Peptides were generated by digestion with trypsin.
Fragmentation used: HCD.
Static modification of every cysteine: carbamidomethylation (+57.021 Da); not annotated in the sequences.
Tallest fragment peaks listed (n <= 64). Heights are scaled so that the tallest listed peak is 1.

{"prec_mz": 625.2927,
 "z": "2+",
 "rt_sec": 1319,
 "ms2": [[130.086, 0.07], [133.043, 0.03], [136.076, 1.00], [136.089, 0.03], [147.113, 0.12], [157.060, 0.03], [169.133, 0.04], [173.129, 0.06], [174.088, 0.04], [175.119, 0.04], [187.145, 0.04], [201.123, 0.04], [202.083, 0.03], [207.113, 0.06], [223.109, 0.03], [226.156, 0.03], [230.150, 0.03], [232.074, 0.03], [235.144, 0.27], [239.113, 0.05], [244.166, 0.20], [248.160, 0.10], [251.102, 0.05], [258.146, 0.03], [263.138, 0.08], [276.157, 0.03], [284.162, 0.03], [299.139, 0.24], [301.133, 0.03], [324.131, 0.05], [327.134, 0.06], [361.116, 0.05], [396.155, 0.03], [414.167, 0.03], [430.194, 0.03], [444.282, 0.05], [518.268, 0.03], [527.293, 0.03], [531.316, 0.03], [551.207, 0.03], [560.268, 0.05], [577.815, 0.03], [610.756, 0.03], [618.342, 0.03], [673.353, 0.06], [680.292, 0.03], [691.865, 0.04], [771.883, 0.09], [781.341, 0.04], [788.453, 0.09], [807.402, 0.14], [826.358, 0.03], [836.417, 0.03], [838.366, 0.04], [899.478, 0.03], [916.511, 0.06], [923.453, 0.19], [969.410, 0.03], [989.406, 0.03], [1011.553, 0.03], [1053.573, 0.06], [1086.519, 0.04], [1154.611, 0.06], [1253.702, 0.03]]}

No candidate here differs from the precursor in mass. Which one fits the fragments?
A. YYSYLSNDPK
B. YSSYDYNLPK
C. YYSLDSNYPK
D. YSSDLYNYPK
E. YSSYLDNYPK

YYSYLSNDPK (A). How many b and y ions match? 9 for A, 4 for B, 7 for C, 4 for D and 4 for E.

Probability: 99%
Ions assigned: 130.086 (y1-NH3); 136.076 (immonium Y); 147.113 (y1); 173.129 (int(LS-CO)); 174.088 (int(SN-CO)); 201.123 (int(LS)); 202.083 (int(SN)); 223.109 (int(YS-CO)); 226.156 (y2-H2O); 244.166 (y2); 251.102 (int(YS)); 299.139 (a2); 327.134 (b2); 396.155 (b3-H2O); 414.167 (b3); 430.194 (int(LSND)); 560.268 (y5); 673.353 (y6); 836.417 (y7); 923.453 (y8); 1086.519 (y9)
Likely co-fragmented peptide: VYACEVTHQGLSSPVTK, 3+, precursor 625.98. Ions: 248.160 (y2); 263.138 (b2); 444.282 (y4); 531.316 (y5); 788.453 (y8); 916.511 (y9); 1053.573 (y10)